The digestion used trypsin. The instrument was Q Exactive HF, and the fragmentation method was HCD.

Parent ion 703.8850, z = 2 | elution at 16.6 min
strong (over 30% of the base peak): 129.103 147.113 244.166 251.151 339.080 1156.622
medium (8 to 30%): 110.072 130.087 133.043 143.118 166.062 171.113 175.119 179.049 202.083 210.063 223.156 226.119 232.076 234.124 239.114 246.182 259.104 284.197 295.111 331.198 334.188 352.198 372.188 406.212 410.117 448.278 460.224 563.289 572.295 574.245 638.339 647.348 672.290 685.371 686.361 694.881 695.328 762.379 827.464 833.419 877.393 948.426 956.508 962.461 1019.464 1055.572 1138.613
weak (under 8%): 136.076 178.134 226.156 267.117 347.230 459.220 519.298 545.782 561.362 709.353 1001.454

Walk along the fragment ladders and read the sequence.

The 2+ precursor ion, m/z 703.8850, has neutral mass 1405.755 Da.

The y series goes from the C-terminus, and its starting value is water plus a proton (19.018):
y1 147.113: +128.095 = K
y2 246.182: +99.069 = V
y3 347.230: +101.048 = T
y4 448.278: +101.048 = T
y5 561.362: +113.084 = L/I
y7 827.464: +266.102 = possibly E + H (order not shown)
y8 956.508: +129.044 = E
y9 1055.572: +99.064 = V
y10 1156.622: +101.050 = T
From the end of the y ladder to the whole peptide (MH+): 250.14 = possibly H + L/I (order not shown)

b ladder from the N-terminus, baseline proton = 1.007:
b2 251.151: +250.144 = possibly H + L/I (order not shown)
b3 352.198: +101.047 = T

That gives (250.144 Da)TVE(266.102 Da)LTTVK; these steps do not settle the rest. Mass does not tell L from I, so L stands for either.

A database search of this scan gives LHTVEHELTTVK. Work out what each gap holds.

Gap 250.144 -> LH (250.143)
Gap 266.102 -> HE (266.102)
Its calculated mass is 1405.757 Da, and the precursor gives 1405.755.

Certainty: confident
Ion assignments: 251.151 b2 | 129.103 y1-H2O | 1156.622 y10 | 147.113 y1 | 647.348 y11^2 | 110.072 H immonium | 223.156 a2 | 130.087 y1-NH3 | 246.182 y2 | 694.881 precursor-H2O^2 | 352.198 b3 | 1055.572 y9 | 956.508 y8 | 638.339 y11-H2O^2 | 827.464 y7 | 572.295 b10-H2O^2 | 334.188 b3-H2O | 1138.613 y10-H2O | 448.278 y4 | 347.230 y3 | 561.362 y5